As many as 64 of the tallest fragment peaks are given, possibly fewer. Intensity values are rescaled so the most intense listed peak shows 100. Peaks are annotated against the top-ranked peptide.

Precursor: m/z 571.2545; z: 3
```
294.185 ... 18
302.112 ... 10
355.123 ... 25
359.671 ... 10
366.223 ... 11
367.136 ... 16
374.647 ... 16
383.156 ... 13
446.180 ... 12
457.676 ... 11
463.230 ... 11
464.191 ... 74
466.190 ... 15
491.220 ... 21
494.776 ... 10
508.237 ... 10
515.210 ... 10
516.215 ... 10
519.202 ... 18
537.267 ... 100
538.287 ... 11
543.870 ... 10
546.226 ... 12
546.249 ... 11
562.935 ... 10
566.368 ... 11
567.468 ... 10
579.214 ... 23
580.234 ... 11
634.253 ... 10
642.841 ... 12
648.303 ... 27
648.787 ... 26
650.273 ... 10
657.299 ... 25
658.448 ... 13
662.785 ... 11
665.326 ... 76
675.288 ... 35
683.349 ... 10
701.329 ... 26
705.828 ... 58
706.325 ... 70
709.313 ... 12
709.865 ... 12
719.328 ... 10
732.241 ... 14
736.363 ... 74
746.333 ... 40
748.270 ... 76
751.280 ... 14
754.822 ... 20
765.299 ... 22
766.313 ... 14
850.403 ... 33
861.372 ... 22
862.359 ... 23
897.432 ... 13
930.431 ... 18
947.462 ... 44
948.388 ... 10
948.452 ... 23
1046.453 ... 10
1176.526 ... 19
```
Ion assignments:
294.185  y2
537.267  y5
665.326  y6
736.363  y7
850.403  y8
947.462  y9
1176.526  y11
657.299  y12^2+
705.828  y13^2+
302.112  b2
650.273  b5
765.299  b6
383.156  b6^2+
862.359  b7
648.303  y6-NH3
719.328  y7-NH3
930.431  y9-NH3
648.787  y12-NH3^2+
754.822  y14-NH3^2+
748.270  b6-NH3
515.210  b9-H2O^2+
367.136  internal HND
464.191  internal DPHN
675.288  internal PHNDPN
706.325  y13^2+ isotope
First choice: WDPHNDPNAQGDAFK, confident, 99%
PTMs: none
Monoisotopic mass: 1710.7386 Da
Matched intensity: 62%
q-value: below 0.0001
Taxon: Homo sapiens
Precursor neutral mass: 1710.742 Da
Specificity: one end was not made by the enzyme
Order not fixed by the main ion series: W1-D2, G11-A13, F14-K15

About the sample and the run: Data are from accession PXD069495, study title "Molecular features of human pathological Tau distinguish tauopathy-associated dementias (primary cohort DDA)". Sample: Homo sapiens. The sample was digested using trypsin. Measurements were performed with timsTOF Pro as the instrument.